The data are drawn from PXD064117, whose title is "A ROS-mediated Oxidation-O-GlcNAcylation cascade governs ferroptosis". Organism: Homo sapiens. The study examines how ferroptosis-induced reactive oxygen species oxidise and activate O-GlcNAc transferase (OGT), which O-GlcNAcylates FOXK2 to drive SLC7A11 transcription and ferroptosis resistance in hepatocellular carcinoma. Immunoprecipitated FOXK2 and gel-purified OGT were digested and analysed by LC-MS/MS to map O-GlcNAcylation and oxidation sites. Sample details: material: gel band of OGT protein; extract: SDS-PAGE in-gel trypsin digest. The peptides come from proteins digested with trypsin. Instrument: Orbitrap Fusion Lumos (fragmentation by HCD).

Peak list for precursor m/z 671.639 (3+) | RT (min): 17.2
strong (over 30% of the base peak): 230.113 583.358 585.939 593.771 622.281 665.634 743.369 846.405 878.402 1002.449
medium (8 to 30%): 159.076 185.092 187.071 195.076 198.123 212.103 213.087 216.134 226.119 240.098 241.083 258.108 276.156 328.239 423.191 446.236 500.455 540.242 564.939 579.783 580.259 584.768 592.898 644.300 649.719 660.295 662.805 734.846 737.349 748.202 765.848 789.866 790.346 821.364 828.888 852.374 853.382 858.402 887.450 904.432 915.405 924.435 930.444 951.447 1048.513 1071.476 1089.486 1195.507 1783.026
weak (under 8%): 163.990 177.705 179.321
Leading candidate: QEPQGQEHQVDNTVM[Oxidation]EK
Est. probability: 99%
Molecular formula: C81H129N25O33S | Bond coverage: 8 of 16 | Protein match: Angiomotin-like protein 1 (AMOTL1, Q8IY63) | Residues: 158-174 | Observed mass: 2011.895 Da | Stretches of unproven order: Q1-E2, P3-Q4, Q6-Q9, N12-V14, E16-K17
Annotation: 276.156 y2, 423.191 y3, 212.103 y3++, 737.349 y6, 852.374 y7, 951.447 y8, 765.848 y13++, 878.402 y15++, 585.939 y15+++, 258.108 b2, 540.242 b5, 887.450 y8-CH4SO, 821.364 y14-NH3++, 846.405 y15-CH4SO++, 240.098 b2-H2O, 241.083 b2-NH3, 230.113 a2, 665.634 prec-H2O+++, 853.382 y7 13C
Probable co-eluting peptide: VGPSSGDAPEPSSR/2 at m/z 671.82, with 446.236 y4, 743.369 y7, 858.402 y8, 1002.449 y10, 1089.486 y11